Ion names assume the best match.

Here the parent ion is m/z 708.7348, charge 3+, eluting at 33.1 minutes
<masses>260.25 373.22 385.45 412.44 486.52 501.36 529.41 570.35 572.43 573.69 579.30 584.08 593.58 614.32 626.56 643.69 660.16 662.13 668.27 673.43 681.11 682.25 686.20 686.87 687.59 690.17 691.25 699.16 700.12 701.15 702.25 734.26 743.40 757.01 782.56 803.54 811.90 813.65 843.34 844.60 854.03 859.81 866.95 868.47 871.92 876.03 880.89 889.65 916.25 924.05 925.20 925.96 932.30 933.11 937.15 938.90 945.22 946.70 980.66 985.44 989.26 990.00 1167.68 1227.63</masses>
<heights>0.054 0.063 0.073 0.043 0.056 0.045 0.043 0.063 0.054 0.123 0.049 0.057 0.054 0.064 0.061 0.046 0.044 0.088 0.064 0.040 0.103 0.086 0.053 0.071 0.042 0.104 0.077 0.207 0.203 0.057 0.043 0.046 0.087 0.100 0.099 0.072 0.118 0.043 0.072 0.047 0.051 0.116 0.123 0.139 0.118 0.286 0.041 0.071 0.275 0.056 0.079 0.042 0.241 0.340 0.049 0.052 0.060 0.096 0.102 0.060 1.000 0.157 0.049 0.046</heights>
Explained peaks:
- 260.25: y2
- 614.32: y5
- 743.40: y6
- 811.90: y15(2+)
- 501.36: b5
- 932.30: b18(2+)
- 989.26: b19(2+)
- 662.13: y12-H2O(2+)
- 866.95: b17-H2O(2+) or y16-H2O(2+)
- 876.03: y16(2+) or b17(2+)
Ranking:
* GDTVKPGQAIGEVQEQLLIK isolated at M+1 (0.98)
Intensity explained: 32%
Backbone bonds with an ion: 5 of 19
Order not fixed by the main ion series: G1-K5, P6-Q14, Q16-L18

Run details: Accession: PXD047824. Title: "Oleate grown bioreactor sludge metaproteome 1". Experimental condition: organism: bioreactor sludge microbial community; material: anaerobic bioreactor sludge; treatment: oleate (C18:1); medium: oleate; extract: SDS-PAGE gel fraction, trypsin digest; method: nanoLC-MS/MS, LTQ-Orbitrap. Enzyme used for proteolysis: trypsin. Fragmentation used: CID. Fragments were measured at unit resolution, so match them within 0.5 m/z.